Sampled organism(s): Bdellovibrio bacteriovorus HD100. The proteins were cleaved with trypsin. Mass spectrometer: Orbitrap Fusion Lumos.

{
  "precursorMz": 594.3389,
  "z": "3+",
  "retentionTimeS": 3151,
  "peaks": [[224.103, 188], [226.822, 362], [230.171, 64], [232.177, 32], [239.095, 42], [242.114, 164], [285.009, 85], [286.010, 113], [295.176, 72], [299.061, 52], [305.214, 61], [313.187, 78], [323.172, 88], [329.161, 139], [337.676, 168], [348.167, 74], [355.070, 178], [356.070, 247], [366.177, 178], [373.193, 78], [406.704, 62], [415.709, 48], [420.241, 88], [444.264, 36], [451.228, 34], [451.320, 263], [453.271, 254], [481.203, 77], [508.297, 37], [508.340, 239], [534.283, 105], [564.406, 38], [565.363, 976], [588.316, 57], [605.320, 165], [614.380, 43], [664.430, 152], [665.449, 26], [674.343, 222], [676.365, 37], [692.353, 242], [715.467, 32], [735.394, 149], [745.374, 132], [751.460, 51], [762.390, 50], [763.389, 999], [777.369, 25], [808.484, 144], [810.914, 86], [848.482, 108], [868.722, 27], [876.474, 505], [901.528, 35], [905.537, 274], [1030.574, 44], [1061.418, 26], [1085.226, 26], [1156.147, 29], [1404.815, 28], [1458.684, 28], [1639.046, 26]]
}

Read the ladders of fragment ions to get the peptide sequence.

Neutral mass 1779.995 Da (precursor m/z 594.3389, 3+).

y fragments, read from the C-terminus, starting with one water and one proton (19.018):
y1 451.320: +432.302 = K(+304.21)
y2 508.340: +57.020 = G
y3 565.363: +57.023 = G
y4 664.430: +99.067 = V
y5 751.460: +87.030 = S
y6 808.484: +57.024 = G
y7 905.537: +97.053 = P
From the final y ion to the whole peptide (MH+): 875.47 = a gap (residues unknown)

b-ion ladder, read starting at the N-terminus, from a single proton (1.007):
b1 420.241: +419.234 = D with the terminal +304.21
b2 534.283: +114.042 = N
b3 605.320: +71.037 = A
b4 692.353: +87.033 = S
b5 763.389: +71.036 = A
b6 876.474: +113.085 = L/I

The peptide that matches is [+304.2071]-DNASALPGSVGGK[+304.2071], with a calculated mass of 1779.998 Da. These steps cannot tell L from I.

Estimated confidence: high
Identified fragments: 451.320 (y1) | 508.340 (y2) | 565.363 (y3) | 664.430 (y4) | 751.460 (y5) | 808.484 (y6) | 905.537 (y7) | 453.271 (y7++) | 420.241 (b1) | 534.283 (b2) | 605.320 (b3) | 692.353 (b4) | 763.389 (b5) | 876.474 (b6) | 444.264 (y7-H2O++) | 674.343 (b4-H2O) | 745.374 (b5-H2O) | 735.394 (a5) | 848.482 (a6) | 224.103 (int(PGS-H2O)) | 242.114 (int(PGS)) | 305.214 (tag ion)